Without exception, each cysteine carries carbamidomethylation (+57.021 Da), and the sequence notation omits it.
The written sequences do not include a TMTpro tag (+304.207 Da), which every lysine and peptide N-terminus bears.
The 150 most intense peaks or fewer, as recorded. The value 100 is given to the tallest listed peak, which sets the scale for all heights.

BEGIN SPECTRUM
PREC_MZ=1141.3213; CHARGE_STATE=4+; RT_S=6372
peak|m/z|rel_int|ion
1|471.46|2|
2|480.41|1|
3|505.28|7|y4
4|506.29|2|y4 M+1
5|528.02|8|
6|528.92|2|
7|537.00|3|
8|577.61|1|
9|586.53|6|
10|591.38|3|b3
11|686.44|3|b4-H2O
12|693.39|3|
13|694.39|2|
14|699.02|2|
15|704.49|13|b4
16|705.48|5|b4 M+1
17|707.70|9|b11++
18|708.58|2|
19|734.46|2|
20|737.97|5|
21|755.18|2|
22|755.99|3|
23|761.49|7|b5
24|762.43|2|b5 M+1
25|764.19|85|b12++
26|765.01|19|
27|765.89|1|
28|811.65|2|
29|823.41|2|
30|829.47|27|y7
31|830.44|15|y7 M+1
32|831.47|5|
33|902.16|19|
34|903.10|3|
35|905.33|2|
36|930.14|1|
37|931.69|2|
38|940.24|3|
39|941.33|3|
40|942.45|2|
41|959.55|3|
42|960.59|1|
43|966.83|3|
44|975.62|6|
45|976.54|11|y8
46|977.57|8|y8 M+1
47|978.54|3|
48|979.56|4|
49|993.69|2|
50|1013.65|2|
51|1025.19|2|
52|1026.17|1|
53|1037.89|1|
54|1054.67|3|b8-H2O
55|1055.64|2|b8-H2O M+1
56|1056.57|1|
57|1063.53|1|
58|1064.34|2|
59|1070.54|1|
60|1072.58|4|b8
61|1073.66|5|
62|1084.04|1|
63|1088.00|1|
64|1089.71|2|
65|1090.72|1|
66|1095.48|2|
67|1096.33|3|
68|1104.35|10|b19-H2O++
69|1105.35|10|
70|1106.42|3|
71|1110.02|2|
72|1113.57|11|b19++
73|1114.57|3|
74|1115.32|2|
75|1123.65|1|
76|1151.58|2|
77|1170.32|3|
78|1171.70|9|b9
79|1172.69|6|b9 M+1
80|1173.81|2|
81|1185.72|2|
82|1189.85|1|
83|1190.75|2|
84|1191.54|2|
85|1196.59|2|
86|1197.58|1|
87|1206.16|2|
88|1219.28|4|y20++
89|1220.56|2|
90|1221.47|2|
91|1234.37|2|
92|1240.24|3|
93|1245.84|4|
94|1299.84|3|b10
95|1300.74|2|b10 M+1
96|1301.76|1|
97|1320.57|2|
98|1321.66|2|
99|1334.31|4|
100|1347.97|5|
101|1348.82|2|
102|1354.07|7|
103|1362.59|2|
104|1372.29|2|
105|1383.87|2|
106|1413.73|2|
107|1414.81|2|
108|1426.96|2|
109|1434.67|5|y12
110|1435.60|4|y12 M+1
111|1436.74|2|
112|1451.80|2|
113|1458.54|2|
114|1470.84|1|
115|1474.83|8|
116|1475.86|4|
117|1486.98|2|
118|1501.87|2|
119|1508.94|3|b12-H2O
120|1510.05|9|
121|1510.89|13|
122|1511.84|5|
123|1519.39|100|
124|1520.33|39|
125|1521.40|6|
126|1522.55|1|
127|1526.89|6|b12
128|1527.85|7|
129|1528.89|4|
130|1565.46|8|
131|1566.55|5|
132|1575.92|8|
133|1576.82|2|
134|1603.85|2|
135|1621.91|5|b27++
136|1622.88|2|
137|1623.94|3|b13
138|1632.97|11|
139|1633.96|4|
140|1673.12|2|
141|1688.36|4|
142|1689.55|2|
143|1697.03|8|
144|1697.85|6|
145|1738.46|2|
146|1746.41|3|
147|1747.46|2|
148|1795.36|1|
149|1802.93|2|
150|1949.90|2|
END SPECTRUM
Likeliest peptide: ANTLGPTLVQNLPSSVQTVCESWNNINTNEFPNIGSWR - 90%
Elemental formula: C193[13C]7H310N54[15N]2O64S
Calculated monoisotopic mass: 4561.2621 Da
Error: -1.3 ppm
Matched intensity: 34%
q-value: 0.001
Neutral mass: 4561.256 Da

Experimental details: Sample source (organism): Homo sapiens. Conditions of this sample: material: retina (macular punch inferior to fovea); mixed in multiplex: post-mortem interval 12 h and 18 h, 7 donors; fraction: high pH fraction 32% acetonitrile. The proteins had been digested by trypsin. Acquired on Orbitrap Eclipse with CID. The fragment scans are low resolution (about ±0.5 m/z).